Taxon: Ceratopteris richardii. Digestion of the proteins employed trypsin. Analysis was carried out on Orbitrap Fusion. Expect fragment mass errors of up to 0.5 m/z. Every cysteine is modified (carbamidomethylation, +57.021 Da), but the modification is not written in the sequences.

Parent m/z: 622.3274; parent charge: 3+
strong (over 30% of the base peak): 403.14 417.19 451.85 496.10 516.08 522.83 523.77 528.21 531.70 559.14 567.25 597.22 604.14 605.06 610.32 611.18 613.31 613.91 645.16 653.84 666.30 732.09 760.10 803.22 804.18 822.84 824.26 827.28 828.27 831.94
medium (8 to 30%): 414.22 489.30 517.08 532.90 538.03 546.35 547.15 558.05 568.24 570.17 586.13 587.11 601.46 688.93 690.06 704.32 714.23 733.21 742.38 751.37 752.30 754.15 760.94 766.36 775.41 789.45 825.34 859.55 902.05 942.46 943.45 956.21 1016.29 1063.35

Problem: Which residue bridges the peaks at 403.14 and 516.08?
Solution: A gap of 112.94 fits leucine or isoleucine (L/I), residue mass 113.08.

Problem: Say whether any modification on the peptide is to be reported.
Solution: Yes. Modification(s): oxidation on M9.

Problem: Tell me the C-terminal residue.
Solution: K (lysine).

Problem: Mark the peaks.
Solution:
403.14  y5
516.08  y6 +I
645.16  y7 +E
803.22  y9 +AS
597.22  y13(2+)
653.84  y14(2+) +L
775.41  y17(2+) +TAA
831.94  y18(2+) +L
417.19  b4
559.14  b6 +AA
496.10  b10(2+)
531.70  b11(2+) +A
567.25  b12(2+) +A
760.10  b16(2+)
824.26  b18(2+) +GA
714.23  y8-H2O
751.37  b16-H2O(2+)
732.09  y8 or b15(2+)
517.08  y6 13C
804.18  y9 13C

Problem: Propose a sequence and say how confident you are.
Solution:
- TTLTAALTM[Oxidation]AAASEIGGAAK [99%]

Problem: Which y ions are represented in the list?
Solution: y5, y6, y7, y9, y13, y14, y17 and y18.

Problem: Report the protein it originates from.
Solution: Elongation factor Tu (KP509_29G042900, A0A8T2R8Q2), residues 95 to 114 (shared; other genes: 1).